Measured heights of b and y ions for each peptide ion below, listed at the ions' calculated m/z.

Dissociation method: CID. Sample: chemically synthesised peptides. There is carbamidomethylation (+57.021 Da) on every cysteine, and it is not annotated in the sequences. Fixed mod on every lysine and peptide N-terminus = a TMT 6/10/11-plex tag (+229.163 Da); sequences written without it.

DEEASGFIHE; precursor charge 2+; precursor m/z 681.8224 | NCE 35
> m/z = 285.119, y = 28, label = y(2)
> m/z = 345.197, y = 3, label = b(1)
> m/z = 398.203, y = 5, label = y(3)
> m/z = 474.240, y = 3, label = b(2)
> m/z = 545.272, y = 1, label = y(4)
> m/z = 602.293, y = 3, label = y(5)
> m/z = 603.282, y = 7, label = b(3)
> m/z = 608.296, y = 71, label = b(9)++
> m/z = 674.319, y = 4, label = b(4)
> m/z = 760.362, y = 4, label = y(7)
> m/z = 761.352, y = 5, label = b(5)
> m/z = 818.373, y = 15, label = b(6)
> m/z = 889.405, y = 2, label = y(8)
> m/z = 965.441, y = 49, label = b(7)
> m/z = 1018.448, y = 2, label = y(9)
> m/z = 1078.525, y = 100, label = b(8)

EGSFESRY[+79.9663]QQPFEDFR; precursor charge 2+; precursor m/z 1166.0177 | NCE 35
> m/z = 322.187, y = 1, label = y(2)
> m/z = 359.213, y = 10, label = b(1)
> m/z = 416.234, y = 4, label = b(2)
> m/z = 437.214, y = 12, label = y(3)
> m/z = 503.266, y = 7, label = b(3)
> m/z = 566.257, y = 4, label = y(4)
> m/z = 650.335, y = 16, label = b(4)
> m/z = 697.303, y = 1, label = b(9)++
> m/z = 713.325, y = 3, label = y(5)
> m/z = 733.317, y = 2, label = y(10)++
> m/z = 761.332, y = 18, label = b(10)++
> m/z = 776.833, y = 5, label = y(11)++
> m/z = 779.377, y = 80, label = b(5)
> m/z = 810.378, y = 91, label = y(6)
> m/z = 841.354, y = 2, label = y(12)++
> m/z = 866.409, y = 8, label = b(6)
> m/z = 883.393, y = 3, label = b(12)++
> m/z = 914.888, y = 5, label = y(13)++
> m/z = 938.437, y = 100, label = y(7)
> m/z = 947.914, y = 6, label = b(13)++
> m/z = 958.404, y = 5, label = y(14)++
> m/z = 986.915, y = 48, label = y(15)++
> m/z = 1005.428, y = 25, label = b(14)++
> m/z = 1022.510, y = 13, label = b(7)
> m/z = 1066.495, y = 14, label = y(8)
> m/z = 1078.962, y = 16, label = b(15)++
> m/z = 1265.540, y = 7, label = b(8)
> m/z = 1309.525, y = 8, label = y(9)
> m/z = 1393.599, y = 14, label = b(9)
> m/z = 1465.626, y = 4, label = y(10)
> m/z = 1521.657, y = 49, label = b(10)
> m/z = 1552.658, y = 36, label = y(11)
> m/z = 1765.778, y = 7, label = b(12)
> m/z = 1828.769, y = 1, label = y(13)
> m/z = 1894.821, y = 23, label = b(13)
> m/z = 1915.801, y = 3, label = y(14)
> m/z = 1972.823, y = 13, label = y(15)

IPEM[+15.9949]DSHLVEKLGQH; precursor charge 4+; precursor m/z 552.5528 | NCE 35
> m/z = 156.077, y = 4, label = y(1)
> m/z = 341.157, y = 4, label = y(3)
> m/z = 343.254, y = 23, label = b(1)
> m/z = 406.253, y = 8, label = y(5)++
> m/z = 430.589, y = 19, label = y(9)+++
> m/z = 440.307, y = 27, label = b(2)
> m/z = 454.241, y = 12, label = y(4)
> m/z = 470.774, y = 8, label = y(6)++
> m/z = 520.309, y = 38, label = y(7)++
> m/z = 528.255, y = 35, label = b(7)++
> m/z = 569.350, y = 27, label = b(3)
> m/z = 576.851, y = 62, label = y(8)++
> m/z = 584.797, y = 46, label = b(8)++
> m/z = 585.323, y = 35, label = b(11)+++
> m/z = 622.319, y = 31, label = y(14)+++
> m/z = 623.018, y = 27, label = b(12)+++
> m/z = 634.331, y = 15, label = b(9)++
> m/z = 642.025, y = 54, label = b(13)+++
> m/z = 645.380, y = 31, label = y(9)++
> m/z = 684.711, y = 100, label = b(14)+++
> m/z = 688.896, y = 12, label = y(10)++
> m/z = 698.853, y = 12, label = b(10)++
> m/z = 746.409, y = 8, label = y(11)++
> m/z = 831.412, y = 31, label = b(5)
> m/z = 884.448, y = 15, label = y(13)++
> m/z = 918.444, y = 12, label = b(6)

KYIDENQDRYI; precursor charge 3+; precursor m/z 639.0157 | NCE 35
> m/z = 294.218, y = 8, label = b(1)++
> m/z = 295.165, y = 2, label = y(2)
> m/z = 375.749, y = 16, label = b(2)++
> m/z = 432.291, y = 24, label = b(3)++
> m/z = 451.266, y = 38, label = y(3)
> m/z = 489.805, y = 100, label = b(4)++
> m/z = 526.736, y = 2, label = y(8)++
> m/z = 554.326, y = 19, label = b(5)++
> m/z = 566.293, y = 5, label = y(4)
> m/z = 583.278, y = 3, label = y(9)++
> m/z = 587.428, y = 7, label = b(1)
> m/z = 611.348, y = 25, label = b(6)++
> m/z = 675.377, y = 19, label = b(7)++
> m/z = 694.352, y = 3, label = y(5)
> m/z = 732.890, y = 62, label = b(8)++
> m/z = 750.491, y = 2, label = b(2)
> m/z = 808.395, y = 13, label = y(6)
> m/z = 810.941, y = 2, label = b(9)++
> m/z = 863.576, y = 2, label = b(3)
> m/z = 892.473, y = 1, label = b(10)++
> m/z = 937.437, y = 38, label = y(7)
> m/z = 978.602, y = 2, label = b(4)
> m/z = 1052.464, y = 11, label = y(8)
> m/z = 1165.548, y = 3, label = y(9)
> m/z = 1328.612, y = 3, label = y(10)

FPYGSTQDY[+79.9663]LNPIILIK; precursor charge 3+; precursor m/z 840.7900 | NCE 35
> m/z = 376.276, y = 93, label = y(1)
> m/z = 377.239, y = 28, label = b(1)
> m/z = 463.336, y = 22, label = y(6)++
> m/z = 474.291, y = 4, label = b(2)
> m/z = 489.360, y = 100, label = y(2)
> m/z = 520.357, y = 7, label = y(7)++
> m/z = 602.444, y = 89, label = y(3)
> m/z = 637.355, y = 15, label = b(3)
> m/z = 694.376, y = 7, label = b(4)
> m/z = 698.414, y = 7, label = y(9)++
> m/z = 715.528, y = 65, label = y(4)
> m/z = 755.928, y = 11, label = y(10)++
> m/z = 781.408, y = 15, label = b(5)
> m/z = 819.957, y = 52, label = y(11)++
> m/z = 828.612, y = 20, label = y(5)
> m/z = 870.481, y = 2, label = y(12)++
> m/z = 882.456, y = 4, label = b(6)
> m/z = 913.997, y = 4, label = y(13)++
> m/z = 925.665, y = 52, label = y(6)
> m/z = 942.508, y = 7, label = y(14)++
> m/z = 1010.514, y = 9, label = b(7)
> m/z = 1039.708, y = 13, label = y(7)
> m/z = 1125.541, y = 7, label = b(8)
> m/z = 1152.792, y = 2, label = y(8)
> m/z = 1368.571, y = 7, label = b(9)
> m/z = 1481.655, y = 13, label = b(10)
> m/z = 1595.698, y = 50, label = b(11)

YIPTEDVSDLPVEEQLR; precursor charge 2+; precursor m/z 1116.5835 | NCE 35
> m/z = 393.234, y = 35, label = b(1)
> m/z = 416.262, y = 4, label = y(3)
> m/z = 506.318, y = 49, label = b(2)
> m/z = 545.304, y = 9, label = y(4)
> m/z = 674.347, y = 3, label = y(5)
> m/z = 704.418, y = 2, label = b(4)
> m/z = 773.415, y = 2, label = y(6)
> m/z = 833.461, y = 8, label = b(5)
> m/z = 863.928, y = 1, label = y(15)++
> m/z = 870.468, y = 30, label = y(7)
> m/z = 920.470, y = 2, label = y(16)++
> m/z = 948.488, y = 39, label = b(6)
> m/z = 983.552, y = 100, label = y(8)
> m/z = 1047.556, y = 8, label = b(7)
> m/z = 1098.579, y = 5, label = y(9)
> m/z = 1134.588, y = 2, label = b(8)
> m/z = 1185.611, y = 13, label = y(10)
> m/z = 1249.615, y = 62, label = b(9)
> m/z = 1284.679, y = 40, label = y(11)
> m/z = 1362.699, y = 16, label = b(10)
> m/z = 1399.706, y = 12, label = y(12)
> m/z = 1528.749, y = 3, label = y(13)
> m/z = 1558.820, y = 2, label = b(12)
> m/z = 1629.797, y = 3, label = y(14)
> m/z = 1687.863, y = 3, label = b(13)
> m/z = 1726.849, y = 76, label = y(15)
> m/z = 1816.905, y = 2, label = b(14)
> m/z = 1839.933, y = 9, label = y(16)

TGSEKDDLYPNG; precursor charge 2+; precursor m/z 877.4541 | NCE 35
> m/z = 287.135, y = 5, label = y(3)
> m/z = 450.198, y = 1, label = y(4)
> m/z = 475.271, y = 2, label = b(3)
> m/z = 538.803, y = 26, label = b(6)++
> m/z = 563.282, y = 2, label = y(5)
> m/z = 596.317, y = 70, label = b(7)++
> m/z = 604.314, y = 5, label = b(4)
> m/z = 652.859, y = 24, label = b(8)++
> m/z = 678.309, y = 2, label = y(6)
> m/z = 683.838, y = 1, label = y(10)++
> m/z = 712.349, y = 5, label = y(11)++
> m/z = 734.390, y = 100, label = b(9)++
> m/z = 782.917, y = 10, label = b(10)++
> m/z = 839.938, y = 39, label = b(11)++
> m/z = 961.572, y = 2, label = b(5)
> m/z = 1076.599, y = 5, label = b(6)
> m/z = 1150.594, y = 3, label = y(8)
> m/z = 1191.626, y = 8, label = b(7)
> m/z = 1304.710, y = 5, label = b(8)
> m/z = 1467.773, y = 16, label = b(9)

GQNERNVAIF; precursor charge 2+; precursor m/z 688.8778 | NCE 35
> m/z = 279.170, y = 2, label = y(2)
> m/z = 287.192, y = 2, label = b(1)
> m/z = 407.722, y = 7, label = b(5)++
> m/z = 415.250, y = 2, label = b(2)
> m/z = 464.744, y = 12, label = b(6)++
> m/z = 514.278, y = 22, label = b(7)++
> m/z = 529.293, y = 4, label = b(3)
> m/z = 549.796, y = 79, label = b(8)++
> m/z = 606.338, y = 100, label = b(9)++
> m/z = 658.336, y = 15, label = b(4)
> m/z = 719.420, y = 12, label = y(6)
> m/z = 814.437, y = 2, label = b(5)
> m/z = 848.462, y = 2, label = y(7)
> m/z = 928.480, y = 1, label = b(6)
> m/z = 962.505, y = 2, label = y(8)
> m/z = 1027.548, y = 3, label = b(7)
> m/z = 1090.564, y = 1, label = y(9)
> m/z = 1098.585, y = 10, label = b(8)
> m/z = 1211.669, y = 1, label = b(9)